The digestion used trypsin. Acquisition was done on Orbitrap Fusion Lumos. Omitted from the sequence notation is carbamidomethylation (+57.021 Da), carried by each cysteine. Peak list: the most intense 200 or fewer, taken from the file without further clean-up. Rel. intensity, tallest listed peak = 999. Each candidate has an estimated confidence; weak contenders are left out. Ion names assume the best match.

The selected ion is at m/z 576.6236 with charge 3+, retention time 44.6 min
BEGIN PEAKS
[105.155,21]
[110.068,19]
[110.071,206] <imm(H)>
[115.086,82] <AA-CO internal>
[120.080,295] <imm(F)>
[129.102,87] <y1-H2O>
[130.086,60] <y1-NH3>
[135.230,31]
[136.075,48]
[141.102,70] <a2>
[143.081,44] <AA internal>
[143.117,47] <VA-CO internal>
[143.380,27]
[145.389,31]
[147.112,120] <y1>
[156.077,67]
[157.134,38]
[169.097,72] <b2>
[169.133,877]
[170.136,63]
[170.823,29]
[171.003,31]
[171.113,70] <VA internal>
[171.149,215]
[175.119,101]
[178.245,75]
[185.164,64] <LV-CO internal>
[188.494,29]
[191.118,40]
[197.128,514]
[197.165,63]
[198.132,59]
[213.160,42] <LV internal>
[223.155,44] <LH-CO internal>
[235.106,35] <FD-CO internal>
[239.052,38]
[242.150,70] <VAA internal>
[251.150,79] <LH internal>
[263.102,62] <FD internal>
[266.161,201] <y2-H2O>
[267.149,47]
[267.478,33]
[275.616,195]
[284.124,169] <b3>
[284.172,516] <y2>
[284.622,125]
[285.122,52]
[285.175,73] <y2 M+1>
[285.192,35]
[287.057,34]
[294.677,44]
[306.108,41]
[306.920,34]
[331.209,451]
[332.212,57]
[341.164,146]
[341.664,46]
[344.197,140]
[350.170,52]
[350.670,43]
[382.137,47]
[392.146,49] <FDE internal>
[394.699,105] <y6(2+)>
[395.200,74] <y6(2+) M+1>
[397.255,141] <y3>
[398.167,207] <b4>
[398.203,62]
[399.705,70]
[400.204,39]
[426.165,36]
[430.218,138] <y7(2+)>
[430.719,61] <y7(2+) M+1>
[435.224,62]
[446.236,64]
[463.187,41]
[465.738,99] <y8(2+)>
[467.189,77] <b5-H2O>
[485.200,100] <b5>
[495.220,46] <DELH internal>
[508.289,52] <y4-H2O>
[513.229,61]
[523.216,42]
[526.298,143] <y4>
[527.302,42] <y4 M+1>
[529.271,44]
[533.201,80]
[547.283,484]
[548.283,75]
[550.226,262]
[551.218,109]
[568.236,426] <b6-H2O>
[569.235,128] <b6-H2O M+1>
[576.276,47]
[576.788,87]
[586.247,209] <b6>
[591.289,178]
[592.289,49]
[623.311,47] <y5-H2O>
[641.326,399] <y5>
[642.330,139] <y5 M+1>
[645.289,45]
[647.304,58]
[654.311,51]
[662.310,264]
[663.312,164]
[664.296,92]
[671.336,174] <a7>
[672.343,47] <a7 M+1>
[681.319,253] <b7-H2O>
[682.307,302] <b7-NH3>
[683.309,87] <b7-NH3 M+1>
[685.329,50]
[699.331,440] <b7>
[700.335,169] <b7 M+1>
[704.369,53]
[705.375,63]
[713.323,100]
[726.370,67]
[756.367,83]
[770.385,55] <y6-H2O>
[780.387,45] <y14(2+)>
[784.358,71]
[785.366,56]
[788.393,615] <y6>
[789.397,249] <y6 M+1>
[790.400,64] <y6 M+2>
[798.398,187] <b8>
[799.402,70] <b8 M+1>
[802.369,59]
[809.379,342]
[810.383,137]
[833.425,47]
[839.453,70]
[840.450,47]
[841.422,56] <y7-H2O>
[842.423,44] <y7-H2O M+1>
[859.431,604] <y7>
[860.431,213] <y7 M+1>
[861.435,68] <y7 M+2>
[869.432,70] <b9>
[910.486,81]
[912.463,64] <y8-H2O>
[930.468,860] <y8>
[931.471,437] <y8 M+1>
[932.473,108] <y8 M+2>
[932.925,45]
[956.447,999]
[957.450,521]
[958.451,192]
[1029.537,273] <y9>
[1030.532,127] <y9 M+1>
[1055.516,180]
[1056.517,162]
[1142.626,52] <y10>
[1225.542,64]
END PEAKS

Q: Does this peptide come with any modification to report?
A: No reportable modification.

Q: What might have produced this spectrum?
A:
1) PADNSTLVAAFDELHK, 0.99

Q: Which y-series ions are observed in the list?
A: y1, y2, y3, y4, y5, y6, y7, y8, y9, y10 and y14.

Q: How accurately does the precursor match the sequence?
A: Theoretical m/z 576.6248; mass error -2.1 ppm.

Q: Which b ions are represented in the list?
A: b2, b3, b4, b5, b6, b7, b8 and b9.

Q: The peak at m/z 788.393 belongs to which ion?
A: m/z: 788.393 | Ion: y6 | Description: the last 6 residues (FDELHK), charge 1+